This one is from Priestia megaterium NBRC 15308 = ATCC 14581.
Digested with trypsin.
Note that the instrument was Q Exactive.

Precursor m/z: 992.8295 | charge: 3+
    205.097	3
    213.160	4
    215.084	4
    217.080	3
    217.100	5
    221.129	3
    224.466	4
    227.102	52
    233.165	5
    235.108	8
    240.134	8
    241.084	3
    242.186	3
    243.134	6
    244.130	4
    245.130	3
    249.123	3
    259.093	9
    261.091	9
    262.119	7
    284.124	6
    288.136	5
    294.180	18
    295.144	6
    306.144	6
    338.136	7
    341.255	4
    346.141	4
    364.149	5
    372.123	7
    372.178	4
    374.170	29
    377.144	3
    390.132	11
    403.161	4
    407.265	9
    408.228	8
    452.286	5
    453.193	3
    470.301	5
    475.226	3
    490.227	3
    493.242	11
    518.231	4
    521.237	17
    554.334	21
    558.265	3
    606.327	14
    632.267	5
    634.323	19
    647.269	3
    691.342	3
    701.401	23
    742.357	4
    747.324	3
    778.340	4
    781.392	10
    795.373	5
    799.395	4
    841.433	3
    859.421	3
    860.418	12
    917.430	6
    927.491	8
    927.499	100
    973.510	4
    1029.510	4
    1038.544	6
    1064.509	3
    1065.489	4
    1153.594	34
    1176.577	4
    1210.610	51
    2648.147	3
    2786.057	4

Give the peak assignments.
294.180 y_2; 407.265 y_3; 554.334 y_4; 701.401 y_5; 927.499 y_7; 1153.594 y_9; 1210.610 y_10; 213.160 b_2; 341.255 b_3; 470.301 b_4; 859.421 b_7; 452.286 b_4-H2O; 205.097 internal GF; 217.080 internal TD; 221.129 internal FT-CO; 227.102 internal PE; 241.084 internal EE-H2O; 242.186 internal LK; 243.134 internal EL; 249.123 internal FT; 259.093 internal EE; 261.091 internal EM; 262.119 internal FN; 284.124 internal GPE; 288.136 internal GFT-H2O; 295.144 internal FF; 306.144 internal GFT; 346.141 internal FTD-H2O; 364.149 internal FTD; 372.123 internal EME-H2O; 372.178 internal EEL; 374.170 internal PEF; 377.144 internal DFN; 390.132 internal EME; 408.228 internal FFL; 490.227 internal DFNL; 518.231 internal KEME; 521.237 internal PEFF; 634.323 internal PEFFL; 781.392 internal PEFFLF

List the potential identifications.
VLKEMEELGFTDFNLGPEPEFFLFK
Confidence in the match: high

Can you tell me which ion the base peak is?
m/z 927.499 = y_7; the last 7 residues (PEFFLFK), charge 1+.